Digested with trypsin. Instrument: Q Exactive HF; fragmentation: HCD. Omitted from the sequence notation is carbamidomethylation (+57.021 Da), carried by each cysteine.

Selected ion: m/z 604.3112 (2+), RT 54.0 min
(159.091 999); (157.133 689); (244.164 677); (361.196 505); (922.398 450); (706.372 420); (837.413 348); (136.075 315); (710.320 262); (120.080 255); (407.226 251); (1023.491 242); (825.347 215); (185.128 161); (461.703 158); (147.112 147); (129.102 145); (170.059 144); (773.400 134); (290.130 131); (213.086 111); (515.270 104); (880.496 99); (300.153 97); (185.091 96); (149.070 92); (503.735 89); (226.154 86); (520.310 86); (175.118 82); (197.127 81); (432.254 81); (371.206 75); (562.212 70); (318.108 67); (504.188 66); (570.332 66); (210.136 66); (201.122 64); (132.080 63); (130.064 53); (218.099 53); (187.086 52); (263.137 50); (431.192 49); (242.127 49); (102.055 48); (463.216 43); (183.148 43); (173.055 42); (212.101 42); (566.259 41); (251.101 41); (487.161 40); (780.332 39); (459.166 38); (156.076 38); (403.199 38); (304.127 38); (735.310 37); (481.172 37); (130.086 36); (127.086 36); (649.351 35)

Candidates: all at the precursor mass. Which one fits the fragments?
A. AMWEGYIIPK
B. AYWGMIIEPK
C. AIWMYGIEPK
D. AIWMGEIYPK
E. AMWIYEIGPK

AIWMGEIYPK, option D.

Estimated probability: 0.99
Labelled peaks: 102.06 imm. E | 129.10 y1-H2O | 130.09 y1-NH3 | 136.08 imm. Y | 147.11 y1 | 157.13 a2 | 159.09 imm. W | 185.13 b2 | 226.15 y2-H2O | 244.16 y2 | 300.15 GEI internal | 318.11 MGE internal | 371.21 b3 | 407.23 y3 | 431.19 MGEI internal | 463.22 GEIY internal | 503.74 y8-NH3 2+ | 504.19 WMGE internal | 520.31 y4 | 649.35 y5 | 706.37 y6 | 837.41 y7 | 1023.49 y8